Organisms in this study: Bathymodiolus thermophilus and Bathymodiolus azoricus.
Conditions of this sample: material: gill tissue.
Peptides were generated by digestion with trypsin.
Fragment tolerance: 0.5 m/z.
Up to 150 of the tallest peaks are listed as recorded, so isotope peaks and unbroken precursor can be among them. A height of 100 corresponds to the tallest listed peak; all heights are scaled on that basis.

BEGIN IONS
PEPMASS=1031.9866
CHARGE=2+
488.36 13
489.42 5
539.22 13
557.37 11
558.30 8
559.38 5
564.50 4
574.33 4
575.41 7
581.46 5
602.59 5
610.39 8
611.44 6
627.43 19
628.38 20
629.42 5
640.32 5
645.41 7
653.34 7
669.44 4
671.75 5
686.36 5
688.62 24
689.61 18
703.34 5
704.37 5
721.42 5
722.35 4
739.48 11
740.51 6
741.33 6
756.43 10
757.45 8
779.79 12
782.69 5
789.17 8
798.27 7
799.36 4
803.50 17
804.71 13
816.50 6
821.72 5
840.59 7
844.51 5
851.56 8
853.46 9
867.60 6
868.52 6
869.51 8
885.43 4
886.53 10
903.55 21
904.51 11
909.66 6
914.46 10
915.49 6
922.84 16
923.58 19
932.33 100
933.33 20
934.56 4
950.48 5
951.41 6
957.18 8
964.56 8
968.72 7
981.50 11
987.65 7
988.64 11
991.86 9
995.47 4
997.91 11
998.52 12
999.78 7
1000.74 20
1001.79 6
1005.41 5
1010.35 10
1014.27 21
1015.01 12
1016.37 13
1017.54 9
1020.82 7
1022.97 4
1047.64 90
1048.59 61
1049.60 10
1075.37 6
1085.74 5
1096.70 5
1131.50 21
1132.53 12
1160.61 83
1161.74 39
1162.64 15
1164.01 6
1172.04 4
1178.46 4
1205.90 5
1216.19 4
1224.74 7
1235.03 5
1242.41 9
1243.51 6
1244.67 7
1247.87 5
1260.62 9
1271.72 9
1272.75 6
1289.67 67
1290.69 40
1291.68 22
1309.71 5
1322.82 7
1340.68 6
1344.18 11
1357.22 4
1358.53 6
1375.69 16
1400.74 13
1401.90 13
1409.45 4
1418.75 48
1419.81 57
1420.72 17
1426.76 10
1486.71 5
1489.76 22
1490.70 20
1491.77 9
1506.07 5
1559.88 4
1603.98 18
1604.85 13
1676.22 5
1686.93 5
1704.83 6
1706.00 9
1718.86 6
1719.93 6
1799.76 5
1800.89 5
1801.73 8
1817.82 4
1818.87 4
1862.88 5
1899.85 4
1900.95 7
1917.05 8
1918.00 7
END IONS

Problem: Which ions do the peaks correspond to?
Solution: 488.36: y(4), 803.50: y(7) +DSL, 1047.64: y(9) +DE, 1160.61: y(10) +L, 1289.67: y(11) +E, 1418.75: y(12) +E, 1489.76: y(13) +A, 1718.86: y(15) +DN, 1862.88: y(17) +GS, 932.33: y(17)²⁺, 988.64: y(18)²⁺ +I, 574.33: b(6), 1016.37: b(10), 1131.50: b(11) +D, 1260.62: b(12) +E, 1375.69: b(13) +D, 1704.83: b(16) +SLE, 1817.82: b(17) +I, 1917.05: b(18) +V, 914.46: y(8)-H2O, 1271.72: y(11)-H2O, 1400.74: y(12)-H2O, 557.37: b(6)-NH3, 628.38: b(7)-NH3, 756.43: b(8)-H2O, 885.43: b(9)-H2O, 998.52: b(10)-H2O, 1358.53: b(13)-NH3, 1799.76: b(17)-H2O, 1899.85: b(18)-NH3, 903.55: y(16)²⁺ or b(9), 489.42: y(4) 13C, 629.42: b(7)-NH3 13C, 1017.54: b(10) 13C, 1048.59: y(9) 13C, 1132.53: b(11) 13C, 1161.74: y(10) 13C, 1290.69: y(11) 13C, 1401.90: y(12)-H2O 13C, 1490.70: y(13) 13C, 1719.93: y(15) 13C, 1818.87: b(17) 13C, 1918.00: b(18) 13C

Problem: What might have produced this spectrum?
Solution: SIGSDNAEELDEDSLEIVK 99%

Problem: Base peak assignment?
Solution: The identity of the m/z 932.33 peak is y(17)²⁺: the last 17 residues (GSDNAEELDEDSLEIVK), charge 2+.

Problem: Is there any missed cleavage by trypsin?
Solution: No missed sites.